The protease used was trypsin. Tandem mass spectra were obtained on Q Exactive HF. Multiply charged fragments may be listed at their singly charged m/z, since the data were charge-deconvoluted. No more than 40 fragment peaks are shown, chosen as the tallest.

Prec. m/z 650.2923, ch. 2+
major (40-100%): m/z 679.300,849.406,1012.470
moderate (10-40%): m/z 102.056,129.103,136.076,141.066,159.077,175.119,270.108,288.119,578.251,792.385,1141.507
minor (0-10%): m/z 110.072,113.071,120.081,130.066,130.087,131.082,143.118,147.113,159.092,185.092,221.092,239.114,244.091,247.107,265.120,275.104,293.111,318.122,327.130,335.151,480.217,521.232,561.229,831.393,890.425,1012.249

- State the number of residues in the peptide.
  Residues: 11.

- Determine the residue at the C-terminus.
  It is arginine (R).

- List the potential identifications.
  GTEYGLTGWC(+57.02)R - confident

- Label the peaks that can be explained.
  102.056 = imm(E), 131.082 = a(2), 136.076 = imm(Y), 141.066 = b(2)-H2O, 159.077 = b(2), 159.092 = imm(W), 175.119 = y(1), 221.092 = internal YG, 270.108 = b(3)-H2O, 288.119 = b(3), 318.122 = y(2)-NH3, 335.151 = y(2), 521.232 = y(3), 561.229 = y(4)-NH3, 578.251 = y(4), 679.300 = y(5), 792.385 = y(6), 831.393 = y(7)-H2O, 849.406 = y(7), 1012.470 = y(8), 1141.507 = y(9)

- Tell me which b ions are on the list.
  b2 and b3.

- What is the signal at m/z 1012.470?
  The m/z 1012.470 peak is y(8), meaning the last 8 residues (YGLTGWCR), charge 1+.

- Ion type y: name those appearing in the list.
  y1, y2, y3, y4, y5, y6, y7, y8 and y9.